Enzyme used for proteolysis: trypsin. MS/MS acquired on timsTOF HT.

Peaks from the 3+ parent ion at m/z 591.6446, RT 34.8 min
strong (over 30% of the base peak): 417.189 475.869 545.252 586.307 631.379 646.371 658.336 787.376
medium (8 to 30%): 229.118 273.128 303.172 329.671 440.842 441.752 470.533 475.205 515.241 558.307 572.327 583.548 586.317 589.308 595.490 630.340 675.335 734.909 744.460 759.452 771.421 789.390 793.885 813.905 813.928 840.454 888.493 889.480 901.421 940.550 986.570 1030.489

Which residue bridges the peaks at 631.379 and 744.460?
The peaks are 113.081 apart, matching leucine or isoleucine (L/I) with residue mass 113.084.

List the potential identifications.
RMEQLENQINKLEK
Confidence: 0.99

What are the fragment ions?
273.128,b4^2
329.671,b5^2
417.189,b3
515.241,b8^2
545.252,b4
558.307,y9^2
630.340,a5
631.379,y5
658.336,b5
744.460,y6
787.376,b6
813.928,b13^2
901.421,b7
986.570,y8

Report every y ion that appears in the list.
y5, y6, y8 and y9.

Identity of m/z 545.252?
The peak at m/z 545.252 is assigned to b4, which represents the first 4 residues (RMEQ), charge 1+.

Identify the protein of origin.
Uncharacterized protein (NEF87_001340, A0ABY6HNH3), residues 263 to 276.

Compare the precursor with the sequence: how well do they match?
Theory gives m/z 591.6490; the error is then -7.4 ppm.